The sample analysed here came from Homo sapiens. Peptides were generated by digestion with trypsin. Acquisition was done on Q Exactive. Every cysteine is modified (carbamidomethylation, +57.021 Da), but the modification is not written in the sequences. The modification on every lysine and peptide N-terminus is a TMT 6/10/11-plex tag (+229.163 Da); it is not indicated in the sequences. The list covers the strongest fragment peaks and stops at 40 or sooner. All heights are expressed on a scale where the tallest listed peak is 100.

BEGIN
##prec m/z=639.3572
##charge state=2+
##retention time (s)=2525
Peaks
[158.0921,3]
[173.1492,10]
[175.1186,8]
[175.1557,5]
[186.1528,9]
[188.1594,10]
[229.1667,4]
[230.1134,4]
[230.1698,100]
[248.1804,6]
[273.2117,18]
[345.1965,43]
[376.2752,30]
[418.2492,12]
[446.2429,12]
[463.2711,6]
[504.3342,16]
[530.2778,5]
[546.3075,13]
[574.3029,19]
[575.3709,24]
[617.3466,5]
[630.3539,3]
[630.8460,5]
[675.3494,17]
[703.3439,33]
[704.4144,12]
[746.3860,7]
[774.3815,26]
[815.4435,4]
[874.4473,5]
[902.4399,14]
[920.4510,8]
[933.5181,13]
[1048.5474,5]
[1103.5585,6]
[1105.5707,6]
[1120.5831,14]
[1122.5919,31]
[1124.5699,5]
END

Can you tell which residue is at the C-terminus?
That is lysine (K).

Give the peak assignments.
230.1698 = tag ion; 345.1965 = b1; 703.3439 = b4; 376.2752 = y1; 774.3815 = b5; 575.3709 = y3; 574.3029 = b3; 675.3494 = a4; 504.3342 = y2; 902.4399 = b6; 546.3075 = a3; 933.5181 = y6; 446.2429 = b2; 418.2492 = a2; 704.4144 = y4; 746.3860 = a5; 630.8460 = precursor-17(2+); 874.4473 = a6; 230.1134 = int TQ; 815.4435 = y5-17; 630.3539 = precursor-18(2+)

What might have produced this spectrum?
- DTQEAQK (0.99)

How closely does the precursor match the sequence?
With a calculated m/z of 639.3587, the error comes to -2.4 ppm.

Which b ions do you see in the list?
b1, b2, b3, b4, b5 and b6.